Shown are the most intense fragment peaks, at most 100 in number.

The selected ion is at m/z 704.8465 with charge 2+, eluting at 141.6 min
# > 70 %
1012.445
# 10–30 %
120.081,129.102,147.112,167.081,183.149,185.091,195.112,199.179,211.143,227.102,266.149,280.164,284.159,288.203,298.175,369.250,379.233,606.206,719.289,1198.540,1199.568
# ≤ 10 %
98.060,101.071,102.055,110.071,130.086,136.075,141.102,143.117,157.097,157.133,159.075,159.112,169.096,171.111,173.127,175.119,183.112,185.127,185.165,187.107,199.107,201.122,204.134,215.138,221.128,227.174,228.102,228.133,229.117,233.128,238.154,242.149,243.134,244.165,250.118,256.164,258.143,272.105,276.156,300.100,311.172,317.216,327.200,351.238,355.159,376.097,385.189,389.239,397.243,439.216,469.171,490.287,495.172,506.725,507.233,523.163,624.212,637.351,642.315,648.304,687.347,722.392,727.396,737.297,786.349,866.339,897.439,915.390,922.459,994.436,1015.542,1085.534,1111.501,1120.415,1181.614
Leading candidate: LPSVPEC(+45.99)FTIEK
Posterior probability: 99%
Other possibilities: nothing close
Calculated mass: 1407.6778 Da; Mass error: +0.5 ppm; Bond coverage: 11 of 11; Species: Saccharomyces cerevisiae; Neutral mass: 1407.678 Da; Order taken from the database: none
Explained peaks: 102.055 is imm. E | 120.081 is imm. F | 129.102 is y1-H2O | 130.086 is y1-NH3 | 147.112 is y1 | 157.097 is internal-PS-CO | 159.112 is internal-SV-CO | 167.081 is internal-PS-H2O | 169.096 is internal-SV-H2O | 183.149 is a2 | 185.091 is internal-PS | 187.107 is internal-SV | 199.107 is internal-PE-CO | 211.143 is b2 | 215.138 is internal-TI | 227.102 is internal-PE | 243.134 is internal-IE | 258.143 is y2-H2O | 266.149 is internal-PSV-H2O | 276.156 is y2 | 280.164 is b3-H2O | 284.159 is internal-PSV | 298.175 is b3 | 369.250 is a4 | 376.097 is internal-PEC(+45.99) | 379.233 is b4-H2O | 389.239 is y3 | 397.243 is b4 | 490.287 is y4 | 506.725 is y8 2+ | 523.163 is internal-PEC(+45.99)F | 624.212 is internal-PEC(+45.99)FT | 637.351 is y5 | 648.304 is y11 2+ | 737.297 is internal-PEC(+45.99)FTI | 786.349 is y6 | 915.390 is y7 | 994.436 is y8-H2O | 1012.445 is y8 | 1111.501 is y9 | 1198.540 is y10

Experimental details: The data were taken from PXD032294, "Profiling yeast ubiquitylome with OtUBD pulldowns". This sample is of Saccharomyces cerevisiae origin. Sample details: material: whole cell lysate, affinity pulldown eluate; medium: YPD; time: mid-exponential phase. Peptides were produced with trypsin as the protease. These spectra were measured on Q Exactive.